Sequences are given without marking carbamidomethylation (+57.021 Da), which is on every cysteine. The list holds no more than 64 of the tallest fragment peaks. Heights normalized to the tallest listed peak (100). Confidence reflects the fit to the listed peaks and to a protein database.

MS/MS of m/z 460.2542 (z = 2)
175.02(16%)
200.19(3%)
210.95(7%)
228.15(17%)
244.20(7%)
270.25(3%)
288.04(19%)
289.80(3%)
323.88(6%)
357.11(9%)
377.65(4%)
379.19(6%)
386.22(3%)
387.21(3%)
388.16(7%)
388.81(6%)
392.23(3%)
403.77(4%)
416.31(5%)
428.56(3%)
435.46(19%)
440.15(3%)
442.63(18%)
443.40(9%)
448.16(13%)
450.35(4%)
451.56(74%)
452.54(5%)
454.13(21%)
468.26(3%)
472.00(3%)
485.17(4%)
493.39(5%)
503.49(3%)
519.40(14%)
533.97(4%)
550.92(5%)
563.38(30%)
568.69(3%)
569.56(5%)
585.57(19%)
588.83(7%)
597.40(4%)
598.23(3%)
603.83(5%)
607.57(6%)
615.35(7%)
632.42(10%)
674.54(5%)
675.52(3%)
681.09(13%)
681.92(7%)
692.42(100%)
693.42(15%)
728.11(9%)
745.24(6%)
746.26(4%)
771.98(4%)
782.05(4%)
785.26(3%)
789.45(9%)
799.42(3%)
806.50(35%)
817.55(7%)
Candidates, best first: {"INEQFIR": 0.99}
Mods: none | Matched intensity: 56% | Neutral mass: 918.494 Da | Residues the ladder does not order: none
What each peak is: y_1 175.02; y_2 288.04; y_3 435.46; y_4 563.38; y_5 692.42; y_6 806.50; b_2 228.15; b_3 357.11; b_4 485.17; b_5 632.42; y_2-18 270.25; y_6-17 789.45; b_4-17 468.26; b_5-17 615.35; a_2 200.19; p-18(2+) 451.56; y_5 iso1 693.42

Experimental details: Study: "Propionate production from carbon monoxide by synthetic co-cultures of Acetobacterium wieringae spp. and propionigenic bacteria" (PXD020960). Organisms in this study: Acetobacterium wieringae and Anaerotignum neopropionicum DSM 3847. Sample conditions: strain: Acetobacterium wieringae strain JM + Anaerotignum neopropionicum DSM 3847; material: cell pellet; treatment: carbon monoxide with 20 mM acetate; medium: basal medium with 1 mM formate, 0.1 g/L yeast extract, 20 mM acetate, CO/N2/CO2 (50:30:20) headspace; time: day 15; extract: SDS lysate, in-gel trypsin digest; fraction: gel slice 4. The peptides result from digestion with trypsin. The fragmentation method was CID, and the measurements were made on LTQ Orbitrap. Fragment tolerance: 0.5 m/z.